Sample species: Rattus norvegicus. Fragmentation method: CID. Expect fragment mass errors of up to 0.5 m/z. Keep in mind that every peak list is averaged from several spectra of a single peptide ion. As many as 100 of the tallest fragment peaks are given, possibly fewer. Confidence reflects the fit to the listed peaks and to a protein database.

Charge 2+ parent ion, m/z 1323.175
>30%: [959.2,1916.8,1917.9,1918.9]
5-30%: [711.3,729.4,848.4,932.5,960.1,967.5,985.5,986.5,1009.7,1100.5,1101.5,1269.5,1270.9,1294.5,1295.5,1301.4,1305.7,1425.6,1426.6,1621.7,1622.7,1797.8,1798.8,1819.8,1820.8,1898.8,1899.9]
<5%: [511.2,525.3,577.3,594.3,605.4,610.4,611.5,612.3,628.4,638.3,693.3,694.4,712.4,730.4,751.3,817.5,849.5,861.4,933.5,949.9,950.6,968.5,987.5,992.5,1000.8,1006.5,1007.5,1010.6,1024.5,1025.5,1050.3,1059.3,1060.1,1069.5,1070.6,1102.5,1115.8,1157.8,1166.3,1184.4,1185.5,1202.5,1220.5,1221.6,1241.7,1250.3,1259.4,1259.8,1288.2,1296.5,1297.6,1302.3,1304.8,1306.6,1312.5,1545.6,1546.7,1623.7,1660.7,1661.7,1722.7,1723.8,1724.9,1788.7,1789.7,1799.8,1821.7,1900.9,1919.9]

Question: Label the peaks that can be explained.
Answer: 638.3 [y5+], 751.3 [y6+ +L], 848.4 [y7+ +P], 985.5 [y8+ +H], 1100.5 [y9+ +D], 1312.5 [y11+ +PD], 1425.6 [y12+ +I], 1621.7 [y14+ +PV], 1722.7 [y15+ +T], 1819.8 [y16+ +P], 1916.8 [y17+ +P], 959.2 [y17++], 1009.7 [y18++ +T], 729.4 [b7+], 1024.5 [b10+ +PPT], 1220.5 [b12+ +PV], 1660.7 [b16+], 1797.8 [b17+ +H], 967.5 [y8-H2O+], 1294.5 [y11-H2O+], 1898.8 [y17-H2O+], 511.2 [b5-H2O+], 610.4 [b6-H2O+], 711.3 [b7-H2O+], 1006.5 [b10-H2O+], 1202.5 [b12-H2O+], 1305.7 [a13+], 611.5 [b6-H2O+ M+1], 712.4 [b7-H2O+ M+1], 730.4 [b7+ M+1], 849.5 [y7+ M+1], 986.5 [y8+ M+1], 1007.5 [b10-H2O+ M+1], 1025.5 [b10+ M+1], 1101.5 [y9+ M+1], 1221.6 [b12+ M+1], 1426.6 [y12+ M+1], 1622.7 [y14+ M+1], 1661.7 [b16+ M+1], 1723.8 [y15+ M+1], 1798.8 [b17+ M+1], 1820.8 [y16+ M+1], 1899.9 [y17-H2O+ M+1], 1917.9 [y17+ M+1]

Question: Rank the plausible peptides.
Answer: AGWTIVTPPTPVIPDDHPLWMSSK
P(correct): 0.99
Also possible: nothing close

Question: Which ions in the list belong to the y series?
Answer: y5, y6, y7, y8, y9, y11, y12, y14, y15, y16, y17 and y18.

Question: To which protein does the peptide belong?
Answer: Glycine amidinotransferase, mitochondrial (Gatm, P50442), residues 333 to 356.